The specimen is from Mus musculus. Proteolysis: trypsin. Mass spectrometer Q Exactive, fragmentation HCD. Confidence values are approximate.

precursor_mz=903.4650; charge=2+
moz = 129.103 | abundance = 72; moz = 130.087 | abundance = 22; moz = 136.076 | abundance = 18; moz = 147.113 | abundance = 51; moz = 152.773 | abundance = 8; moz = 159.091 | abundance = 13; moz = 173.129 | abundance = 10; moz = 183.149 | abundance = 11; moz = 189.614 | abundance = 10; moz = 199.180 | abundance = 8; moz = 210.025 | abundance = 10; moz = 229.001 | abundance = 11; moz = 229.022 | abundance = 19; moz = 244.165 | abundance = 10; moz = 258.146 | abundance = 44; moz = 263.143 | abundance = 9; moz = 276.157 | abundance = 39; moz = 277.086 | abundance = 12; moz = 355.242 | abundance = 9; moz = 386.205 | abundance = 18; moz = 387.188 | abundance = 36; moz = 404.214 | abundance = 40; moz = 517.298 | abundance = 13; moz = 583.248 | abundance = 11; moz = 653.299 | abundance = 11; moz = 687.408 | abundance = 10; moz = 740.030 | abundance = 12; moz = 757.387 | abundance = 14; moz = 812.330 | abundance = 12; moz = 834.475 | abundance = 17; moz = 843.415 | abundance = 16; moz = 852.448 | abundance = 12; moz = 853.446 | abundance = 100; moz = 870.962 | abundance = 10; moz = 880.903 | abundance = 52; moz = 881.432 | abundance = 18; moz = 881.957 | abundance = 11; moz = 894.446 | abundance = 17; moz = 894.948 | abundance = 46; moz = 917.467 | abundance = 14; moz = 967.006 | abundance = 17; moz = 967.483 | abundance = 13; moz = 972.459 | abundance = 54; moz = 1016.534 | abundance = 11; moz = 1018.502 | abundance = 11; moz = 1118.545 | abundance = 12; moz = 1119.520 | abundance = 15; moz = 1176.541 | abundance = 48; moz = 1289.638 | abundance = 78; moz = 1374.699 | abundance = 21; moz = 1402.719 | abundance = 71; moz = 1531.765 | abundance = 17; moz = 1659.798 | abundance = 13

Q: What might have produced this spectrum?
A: {"(pyro)-QFNRNLSEFGLIQEK": 0.99}

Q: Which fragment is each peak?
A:
129.10,y1-H2O+
130.09,y1-NH3+
147.11,y1+
258.15,y2-H2O+
276.16,y2+
386.21,y3-H2O+
387.19,y3-NH3+
404.21,y3+
517.30,y4+
687.41,y6+
757.39,b13-NH3++
834.48,y7+
843.42,b7+
894.45,parent-H2O++
894.95,parent-NH3++
972.46,b8+
1119.52,b9+
1176.54,b10+
1289.64,b11+
1402.72,b12+
1659.80,b14+

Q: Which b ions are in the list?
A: b7, b8, b9, b10, b11, b12 and b14.